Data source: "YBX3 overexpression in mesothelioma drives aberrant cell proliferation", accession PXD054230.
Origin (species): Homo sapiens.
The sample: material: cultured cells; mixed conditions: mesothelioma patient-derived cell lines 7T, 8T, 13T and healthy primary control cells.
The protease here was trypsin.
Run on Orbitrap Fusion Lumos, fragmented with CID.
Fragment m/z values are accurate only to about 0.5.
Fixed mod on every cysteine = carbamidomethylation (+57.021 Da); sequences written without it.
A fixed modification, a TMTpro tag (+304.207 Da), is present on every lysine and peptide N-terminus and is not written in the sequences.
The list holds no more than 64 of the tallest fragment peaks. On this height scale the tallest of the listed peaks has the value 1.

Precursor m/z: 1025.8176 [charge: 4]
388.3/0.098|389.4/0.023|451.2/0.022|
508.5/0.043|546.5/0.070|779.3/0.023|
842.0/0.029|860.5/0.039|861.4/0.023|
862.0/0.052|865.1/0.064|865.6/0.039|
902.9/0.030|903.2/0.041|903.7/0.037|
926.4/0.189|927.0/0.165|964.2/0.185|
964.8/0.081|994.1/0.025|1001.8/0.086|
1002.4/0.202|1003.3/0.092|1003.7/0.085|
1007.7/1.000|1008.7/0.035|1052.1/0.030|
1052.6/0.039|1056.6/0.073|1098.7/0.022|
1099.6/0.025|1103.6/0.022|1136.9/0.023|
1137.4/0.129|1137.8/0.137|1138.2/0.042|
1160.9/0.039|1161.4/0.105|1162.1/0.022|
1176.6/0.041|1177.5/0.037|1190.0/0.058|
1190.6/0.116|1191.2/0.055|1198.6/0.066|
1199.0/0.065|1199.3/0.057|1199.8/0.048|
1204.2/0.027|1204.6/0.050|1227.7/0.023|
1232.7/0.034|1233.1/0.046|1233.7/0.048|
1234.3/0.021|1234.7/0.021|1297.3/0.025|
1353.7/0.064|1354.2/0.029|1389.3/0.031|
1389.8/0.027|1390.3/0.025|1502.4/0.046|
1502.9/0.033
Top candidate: NKDQEVNFQEYVTFLGALALIYNEALKG - fairly confident
Mass error: -0.9 ppm | Share of listed intensity explained: 8% | Bonds covered: 6 of 27 | Protein: Protein S100-A6 (S100A6, P06703) | Organism: Homo sapiens | Order not shown by the fragments: N1-V6, N7-Y11, T13-L15, G16-I21, Y22-L26, K27-G28
Fragment ions:
388.3/0.098 = ?|389.4/0.023 = ?|451.2/0.022 = ?|
508.5/0.043 = y2|546.5/0.070 = ?|779.3/0.023 = ?|
842.0/0.029 = ?|860.5/0.039 = ?|861.4/0.023 = ?|
862.0/0.052 = ?|865.1/0.064 = ?|865.6/0.039 = ?|
902.9/0.030 = ?|903.2/0.041 = ?|903.7/0.037 = ?|
926.4/0.189 = ?|927.0/0.165 = ?|964.2/0.185 = ?|
964.8/0.081 = ?|994.1/0.025 = ?|1001.8/0.086 = ?|
1002.4/0.202 = b11^2|1003.3/0.092 = ?|1003.7/0.085 = ?|
1007.7/1.000 = ?|1008.7/0.035 = ?|1052.1/0.030 = b12^2|
1052.6/0.039 = ?|1056.6/0.073 = ?|1098.7/0.022 = y7|
1099.6/0.025 = ?|1103.6/0.022 = ?|1136.9/0.023 = ?|
1137.4/0.129 = ?|1137.8/0.137 = ?|1138.2/0.042 = ?|
1160.9/0.039 = ?|1161.4/0.105 = ?|1162.1/0.022 = ?|
1176.6/0.041 = ?|1177.5/0.037 = ?|1190.0/0.058 = ?|
1190.6/0.116 = ?|1191.2/0.055 = ?|1198.6/0.066 = ?|
1199.0/0.065 = ?|1199.3/0.057 = ?|1199.8/0.048 = ?|
1204.2/0.027 = ?|1204.6/0.050 = ?|1227.7/0.023 = ?|
1232.7/0.034 = b15^2|1233.1/0.046 = ?|1233.7/0.048 = ?|
1234.3/0.021 = ?|1234.7/0.021 = ?|1297.3/0.025 = ?|
1353.7/0.064 = ?|1354.2/0.029 = ?|1389.3/0.031 = ?|
1389.8/0.027 = y22^2|1390.3/0.025 = ?|1502.4/0.046 = ?|
1502.9/0.033 = ?